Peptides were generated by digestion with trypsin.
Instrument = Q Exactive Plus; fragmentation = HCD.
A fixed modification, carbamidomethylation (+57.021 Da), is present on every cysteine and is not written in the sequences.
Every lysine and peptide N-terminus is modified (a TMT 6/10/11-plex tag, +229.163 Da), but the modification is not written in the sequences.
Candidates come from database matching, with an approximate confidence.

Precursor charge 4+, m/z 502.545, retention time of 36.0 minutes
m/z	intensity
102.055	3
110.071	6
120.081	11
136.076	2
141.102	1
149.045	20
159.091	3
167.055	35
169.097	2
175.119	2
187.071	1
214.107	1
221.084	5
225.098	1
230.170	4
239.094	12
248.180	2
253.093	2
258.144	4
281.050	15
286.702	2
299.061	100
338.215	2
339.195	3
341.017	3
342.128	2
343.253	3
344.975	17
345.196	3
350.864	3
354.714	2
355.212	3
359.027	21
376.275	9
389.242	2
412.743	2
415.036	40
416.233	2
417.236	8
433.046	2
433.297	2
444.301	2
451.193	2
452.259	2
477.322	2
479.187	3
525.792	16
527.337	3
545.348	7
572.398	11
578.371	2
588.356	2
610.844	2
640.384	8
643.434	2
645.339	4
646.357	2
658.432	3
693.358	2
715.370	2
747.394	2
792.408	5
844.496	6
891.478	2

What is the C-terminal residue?
Lysine (K)

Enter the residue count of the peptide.
It contains 14 residues.

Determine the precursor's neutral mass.
Computed: 2006.151 Da. Method: (m/z − 1.00728) × 4.

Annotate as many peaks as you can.
376.275  y1+ +K
572.398  y3+ +PV
286.702  y3++
412.743  y5++ +DH
525.792  y7++ +PE
350.864  y7+++
610.844  y9++ +GI
343.253  b1+ +I
444.301  b2+ +T
545.348  b3+ +T
658.432  b4+ +I
844.496  b6+ +EG
527.337  b3-H2O+
102.055  immonium E
110.071  immonium H
230.170  intact tag

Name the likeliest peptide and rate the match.
ITTIEGIPEDHPVK - near certain